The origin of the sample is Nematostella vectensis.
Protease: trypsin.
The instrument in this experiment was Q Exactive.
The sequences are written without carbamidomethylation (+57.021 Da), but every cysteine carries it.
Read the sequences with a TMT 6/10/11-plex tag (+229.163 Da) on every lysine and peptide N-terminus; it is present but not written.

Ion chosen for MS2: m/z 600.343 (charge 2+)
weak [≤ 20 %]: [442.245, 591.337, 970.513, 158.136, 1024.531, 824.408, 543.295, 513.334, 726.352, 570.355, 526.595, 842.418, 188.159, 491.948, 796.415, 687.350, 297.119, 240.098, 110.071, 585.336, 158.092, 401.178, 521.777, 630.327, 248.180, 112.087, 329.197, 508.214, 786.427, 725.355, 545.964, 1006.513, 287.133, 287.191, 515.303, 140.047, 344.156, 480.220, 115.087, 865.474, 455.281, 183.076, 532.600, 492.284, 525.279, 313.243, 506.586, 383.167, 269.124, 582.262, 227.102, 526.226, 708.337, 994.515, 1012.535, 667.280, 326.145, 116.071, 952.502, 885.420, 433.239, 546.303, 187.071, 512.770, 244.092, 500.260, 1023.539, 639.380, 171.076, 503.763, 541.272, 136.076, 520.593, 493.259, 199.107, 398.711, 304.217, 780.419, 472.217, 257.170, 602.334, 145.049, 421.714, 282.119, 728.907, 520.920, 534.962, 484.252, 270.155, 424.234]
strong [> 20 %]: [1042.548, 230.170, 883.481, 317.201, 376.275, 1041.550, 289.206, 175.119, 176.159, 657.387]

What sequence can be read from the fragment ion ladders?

The precursor appears at m/z 600.343 with charge 2+; its neutral mass is 1198.671 Da.

Stepping through the y ions from the C-terminus, beginning from water plus a proton (19.018):
y1 376.275: +357.257 = K(+229.16)
y2 513.334: +137.059 = H
y3 570.355: +57.021 = G
y4 657.387: +87.032 = S
y5 786.427: +129.040 = E
y6 883.481: +97.054 = P
Step from the last y ion to MH+: 316.20 = S with the terminal +229.16

b ladder as read from the N-terminus, with a proton (1.007) as the base:
b1 317.201: +316.194 = S with the terminal +229.16
b3 543.295: +226.094 = a gap consistent with E + P
b4 630.327: +87.032 = S
b5 687.350: +57.023 = G
b6 824.408: +137.058 = H
Delta (MH+ - H2O - last b): 357.26 = K(+229.16)

The peptide assignment is SPESGHK, for which the calculated mass is 1198.671 Da.

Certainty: 99%
What each peak is: 230.170 -> cleaved tag; 883.481 -> y6; 317.201 -> b1; 376.275 -> y1; 289.206 -> a1; 657.387 -> y4; 442.245 -> y6^2+; 591.337 -> precursor-18^2+; 824.408 -> b6; 543.295 -> b3; 513.334 -> y2; 570.355 -> y3; 796.415 -> a6; 687.350 -> b5; 110.071 -> imm. H; 630.327 -> b4; 329.197 -> y4^2+; 508.214 -> PESGH internal; 786.427 -> y5; 515.303 -> a3; 865.474 -> y6-18; 433.239 -> y6-18^2+; 639.380 -> y4-18; 602.334 -> a4; 282.119 -> SGH internal